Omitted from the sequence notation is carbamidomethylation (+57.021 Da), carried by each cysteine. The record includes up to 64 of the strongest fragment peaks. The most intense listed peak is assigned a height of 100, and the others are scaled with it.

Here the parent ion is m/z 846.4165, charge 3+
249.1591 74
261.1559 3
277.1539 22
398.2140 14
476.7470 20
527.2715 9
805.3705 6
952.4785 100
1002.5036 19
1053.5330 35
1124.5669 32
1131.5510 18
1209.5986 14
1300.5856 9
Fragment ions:
y2 +NK	261.1559
y3 +H	398.2140
y8	952.4785
y8^2	476.7470
y9 +T	1053.5330
y9^2	527.2715
y10 +A	1124.5669
b2 +YL	277.1539
b7	805.3705
b11	1300.5856
a2	249.1591
Leading candidate: YLGQDVEFFSNLATPTDQIHNK
Reliability: 90%
Chemical formula: C114H169N29O37
Monoisotopic mass: 2536.2234 Da
Intensity explained: 86%
Bonds covered: 8 of 21
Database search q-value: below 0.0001

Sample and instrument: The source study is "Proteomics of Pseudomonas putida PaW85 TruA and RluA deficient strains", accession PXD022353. Biological source: Pseudomonas putida KT2440. The sample: strain: PaW85 (KT2440 isogenic); material: whole cells; genotype: rluA deletion; medium: M9 glucose + casamino acids; time: mid-log phase. For digestion, trypsin was used. Spectra from LTQ Orbitrap XL.